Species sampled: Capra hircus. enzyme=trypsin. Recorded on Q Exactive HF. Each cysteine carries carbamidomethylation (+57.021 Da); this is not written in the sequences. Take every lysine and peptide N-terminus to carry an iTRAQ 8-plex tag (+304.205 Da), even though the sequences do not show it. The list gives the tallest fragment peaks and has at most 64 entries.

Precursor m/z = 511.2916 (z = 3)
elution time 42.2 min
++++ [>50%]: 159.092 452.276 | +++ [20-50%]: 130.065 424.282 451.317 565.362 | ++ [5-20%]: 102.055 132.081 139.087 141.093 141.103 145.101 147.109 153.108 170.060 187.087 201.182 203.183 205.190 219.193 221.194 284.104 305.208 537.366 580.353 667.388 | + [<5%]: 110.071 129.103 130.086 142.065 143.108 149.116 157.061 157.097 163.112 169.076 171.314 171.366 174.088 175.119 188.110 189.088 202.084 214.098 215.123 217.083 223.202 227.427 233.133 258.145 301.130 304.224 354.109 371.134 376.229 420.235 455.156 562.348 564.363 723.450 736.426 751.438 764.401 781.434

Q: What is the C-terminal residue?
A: K (lysine).

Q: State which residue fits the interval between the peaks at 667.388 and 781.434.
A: They sit 114.046 apart, and that matches asparagine (N) (residue mass 114.043).

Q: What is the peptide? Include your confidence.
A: FIWNSEK, near certain

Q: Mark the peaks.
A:
451.317,y1+ +K
580.353,y2+ +E
667.388,y3+ +S
781.434,y4+ +N
452.276,b1+ +F
565.362,b2+ +I
751.438,b3+ +W
562.348,y2-H2O+
764.401,y4-NH3+
424.282,a1+
537.366,a2+
723.450,a3+
102.055,imm E
159.092,imm W